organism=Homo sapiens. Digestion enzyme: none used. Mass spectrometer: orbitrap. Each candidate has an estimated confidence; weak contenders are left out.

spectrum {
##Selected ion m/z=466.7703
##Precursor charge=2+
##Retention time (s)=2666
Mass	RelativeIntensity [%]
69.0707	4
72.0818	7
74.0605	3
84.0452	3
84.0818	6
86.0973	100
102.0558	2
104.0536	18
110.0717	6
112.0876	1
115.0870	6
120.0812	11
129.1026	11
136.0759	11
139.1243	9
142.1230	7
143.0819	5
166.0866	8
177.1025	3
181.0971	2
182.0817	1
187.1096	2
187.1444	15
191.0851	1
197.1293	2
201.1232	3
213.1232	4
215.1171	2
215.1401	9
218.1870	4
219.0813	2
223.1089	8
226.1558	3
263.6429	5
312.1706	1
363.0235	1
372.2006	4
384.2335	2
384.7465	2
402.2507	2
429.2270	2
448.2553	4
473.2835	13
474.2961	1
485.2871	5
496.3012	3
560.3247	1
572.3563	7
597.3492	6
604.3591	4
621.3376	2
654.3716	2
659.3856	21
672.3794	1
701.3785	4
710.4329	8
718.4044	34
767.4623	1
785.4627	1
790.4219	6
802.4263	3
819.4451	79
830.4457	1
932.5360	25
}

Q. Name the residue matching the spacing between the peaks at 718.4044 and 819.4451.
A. Observed 101.0407, residue mass 101.0477, matched to threonine (T).

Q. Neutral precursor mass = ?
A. That works out to 931.526 Da: (m/z − 1.00728) × 2.

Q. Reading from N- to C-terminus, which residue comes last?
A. Phenylalanine (F).

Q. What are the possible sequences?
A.
1) ITNRPKGF (99%)

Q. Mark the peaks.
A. 74.06 -> imm(T); 84.08 -> imm(K-NH3); 86.10 -> imm(L/I); 112.09 -> imm(R-NH3); 120.08 -> imm(F); 166.09 -> y1; 187.14 -> a2; 197.13 -> b2-H2O; 215.14 -> b2; 223.11 -> y2; 226.16 -> PK internal; 372.20 -> TNR internal; 384.23 -> b7(2+); 448.26 -> y4; 485.29 -> b4; 496.30 -> NRPK internal; 604.36 -> y5; 701.38 -> y6-NH3; 710.43 -> b6; 718.40 -> y6; 767.46 -> b7; 802.43 -> y7-NH3; 819.45 -> y7; 932.54 -> precursor